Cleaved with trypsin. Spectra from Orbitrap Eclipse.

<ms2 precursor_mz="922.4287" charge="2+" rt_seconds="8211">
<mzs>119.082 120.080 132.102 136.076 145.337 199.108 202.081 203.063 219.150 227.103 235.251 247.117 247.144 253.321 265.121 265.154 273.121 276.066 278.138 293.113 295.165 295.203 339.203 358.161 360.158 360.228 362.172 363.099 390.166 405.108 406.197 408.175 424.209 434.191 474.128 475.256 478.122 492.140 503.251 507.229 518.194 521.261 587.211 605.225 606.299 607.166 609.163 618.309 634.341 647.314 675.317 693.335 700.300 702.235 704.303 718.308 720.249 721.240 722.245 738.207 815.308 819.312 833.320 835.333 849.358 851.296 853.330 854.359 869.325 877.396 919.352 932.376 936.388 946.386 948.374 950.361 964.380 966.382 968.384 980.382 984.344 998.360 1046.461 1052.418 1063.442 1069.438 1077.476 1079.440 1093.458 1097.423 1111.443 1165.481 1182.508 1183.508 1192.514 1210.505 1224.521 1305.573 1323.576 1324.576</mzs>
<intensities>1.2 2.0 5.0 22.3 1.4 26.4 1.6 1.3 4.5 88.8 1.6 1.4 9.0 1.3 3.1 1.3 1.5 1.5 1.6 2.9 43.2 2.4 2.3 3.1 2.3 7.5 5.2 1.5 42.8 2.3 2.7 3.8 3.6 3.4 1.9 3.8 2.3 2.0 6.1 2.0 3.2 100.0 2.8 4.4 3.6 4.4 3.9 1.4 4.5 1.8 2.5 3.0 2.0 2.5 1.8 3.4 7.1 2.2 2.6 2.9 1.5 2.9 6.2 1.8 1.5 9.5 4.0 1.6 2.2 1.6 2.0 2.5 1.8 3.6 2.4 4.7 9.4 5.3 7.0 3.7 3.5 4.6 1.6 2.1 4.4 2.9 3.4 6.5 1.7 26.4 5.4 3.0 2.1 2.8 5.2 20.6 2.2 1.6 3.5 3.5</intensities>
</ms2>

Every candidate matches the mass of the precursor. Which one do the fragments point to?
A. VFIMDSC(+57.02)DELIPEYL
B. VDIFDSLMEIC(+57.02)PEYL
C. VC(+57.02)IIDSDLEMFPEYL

The answer is A. For the b and y ions, the match counts are 12 for A, 6 for B and 5 for C.

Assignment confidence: 0.99
What each peak is:
- 120.080: immonium F
- 132.102: y1
- 136.076: immonium Y
- 199.108: internal PE-CO
- 219.150: a2
- 227.103: internal PE
- 247.144: b2
- 265.121: internal EY-CO
- 276.066: internal C(+57.02)D
- 293.113: internal EY
- 295.165: y2
- 358.161: internal DEL
- 360.158: internal IMD
- 360.228: b3
- 363.099: internal DSC(+57.02)
- 390.166: internal PEY
- 405.108: internal C(+57.02)DE
- 406.197: y3-H2O
- 424.209: y3
- 478.122: internal DSC(+57.02)D
- 492.140: internal SC(+57.02)DE
- 503.251: y4-H2O
- 507.229: internal FIMD
- 518.194: internal C(+57.02)DEL
- 521.261: y4
- 606.299: b5
- 634.341: y5
- 675.317: b6-H2O
- 693.335: b6
- 950.361: b8-H2O
- 968.384: b8
- 1069.438: a9
- 1097.423: b9
- 1192.514: b10-H2O
- 1210.505: b10
- 1305.573: b11-H2O